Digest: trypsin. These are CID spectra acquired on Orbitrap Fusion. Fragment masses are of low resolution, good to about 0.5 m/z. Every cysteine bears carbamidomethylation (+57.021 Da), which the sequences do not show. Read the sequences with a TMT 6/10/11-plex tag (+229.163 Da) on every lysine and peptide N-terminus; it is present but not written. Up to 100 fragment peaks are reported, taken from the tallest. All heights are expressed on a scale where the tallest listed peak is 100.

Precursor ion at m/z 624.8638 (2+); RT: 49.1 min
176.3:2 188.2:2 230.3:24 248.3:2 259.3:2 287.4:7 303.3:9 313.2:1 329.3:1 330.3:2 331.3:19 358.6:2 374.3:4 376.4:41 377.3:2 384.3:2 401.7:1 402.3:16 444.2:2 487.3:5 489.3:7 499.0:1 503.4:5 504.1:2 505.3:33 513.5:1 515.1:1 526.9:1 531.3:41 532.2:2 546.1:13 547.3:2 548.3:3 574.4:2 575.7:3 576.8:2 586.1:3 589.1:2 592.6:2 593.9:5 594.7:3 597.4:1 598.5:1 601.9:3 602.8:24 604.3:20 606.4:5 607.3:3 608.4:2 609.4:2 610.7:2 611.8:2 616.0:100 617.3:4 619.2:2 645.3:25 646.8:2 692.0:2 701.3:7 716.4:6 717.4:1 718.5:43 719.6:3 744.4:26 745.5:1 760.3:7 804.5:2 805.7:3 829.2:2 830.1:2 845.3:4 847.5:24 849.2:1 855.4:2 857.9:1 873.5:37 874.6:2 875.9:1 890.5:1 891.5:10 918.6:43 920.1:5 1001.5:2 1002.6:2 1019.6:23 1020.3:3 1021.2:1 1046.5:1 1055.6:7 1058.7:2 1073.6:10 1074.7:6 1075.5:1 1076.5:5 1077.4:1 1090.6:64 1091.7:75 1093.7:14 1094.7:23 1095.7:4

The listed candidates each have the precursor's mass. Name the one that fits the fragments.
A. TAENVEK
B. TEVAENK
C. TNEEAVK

A (TAENVEK).

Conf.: confident
Fragment assignments:
376.4,y1
505.3,y2
604.3,y3
718.5,y4
847.5,y5
918.6,y6
331.3,b1
402.3,b2
531.3,b3
645.3,b4
744.4,b5
873.5,b6
487.3,y2-H2O
303.3,a1
374.3,a2
503.4,a3
716.4,a5
616.0,p-H2O²⁺
377.3,y1 13C
532.2,b3 13C
719.6,y4 13C
745.5,b5 13C
874.6,b6 13C